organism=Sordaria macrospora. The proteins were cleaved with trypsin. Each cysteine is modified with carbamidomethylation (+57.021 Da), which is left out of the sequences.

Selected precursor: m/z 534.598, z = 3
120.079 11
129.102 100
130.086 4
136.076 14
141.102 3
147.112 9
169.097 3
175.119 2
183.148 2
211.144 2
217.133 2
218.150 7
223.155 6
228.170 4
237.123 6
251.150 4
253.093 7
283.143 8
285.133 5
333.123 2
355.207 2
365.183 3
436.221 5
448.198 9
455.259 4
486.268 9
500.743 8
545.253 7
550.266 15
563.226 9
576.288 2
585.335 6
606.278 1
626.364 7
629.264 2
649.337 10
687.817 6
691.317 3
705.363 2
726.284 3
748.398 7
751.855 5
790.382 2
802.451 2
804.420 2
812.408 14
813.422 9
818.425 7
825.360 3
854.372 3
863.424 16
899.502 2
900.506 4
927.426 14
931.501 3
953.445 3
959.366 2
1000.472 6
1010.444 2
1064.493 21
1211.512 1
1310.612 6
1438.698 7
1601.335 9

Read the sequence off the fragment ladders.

Precursor record: m/z 534.598 | charge 3+ | neutral mass 1600.772 Da.

y series, C-terminal end first, starting from the mass of water plus a proton (19.018):
y1 147.112: +128.094 = K
y2 218.150: +71.038 = A
y3 365.183: +147.033 = M(+15.99)
y4 436.221: +71.038 = A
y5 550.266: +114.045 = N
y6 649.337: +99.071 = V
y7 812.408: +163.071 = Y
y8 927.426: +115.018 = D
y9 1064.493: +137.067 = H
Intact peptide (MH+) less the final y ion: 537.29 = an unread stretch

We read the b series from the N-terminus, starting from a proton (1.007):
b2 228.170: +227.163 = perhaps K + V (order unknown)
b 790.382: +562.212 = an unread stretch
b 953.445: +163.063 = Y

Across the two ladders, b 228.170 to the complement of y 1064.493: 310.12 = perhaps F + Y (order unknown)

Putting the steps together: (227.163 Da)(310.12 Da)HDYVNAM(ox)AK. This is not a full sequence.

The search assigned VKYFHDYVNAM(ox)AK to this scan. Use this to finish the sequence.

Gap 227.163 -> VK (227.163)
Gap 310.12 -> YF (310.132)
The whole peptide comes to 1600.771 Da, against 1600.772 measured.

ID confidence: 0.99
Assignments:
129.10 y1-H2O
1064.49 y9
863.42 y8-CH4SO
550.27 y5
812.41 y7
927.43 y8
136.08 imm(Y)
120.08 imm(F)
649.34 y6
563.23 internal-YFHD
147.11 y1
486.27 y5-CH4SO
448.20 internal-YFH
218.15 y2
748.40 y7-CH4SO
585.34 y6-CH4SO
1310.61 y11-CH4SO
687.82 y11^2+
436.22 y4
751.86 y12^2+
130.09 y1-NH3
228.17 b2
953.45 b7
365.18 y3
790.38 b6
211.14 b2-NH3
576.29 internal-KYFH
333.12 internal-NAM(ox)
606.28 y10^2+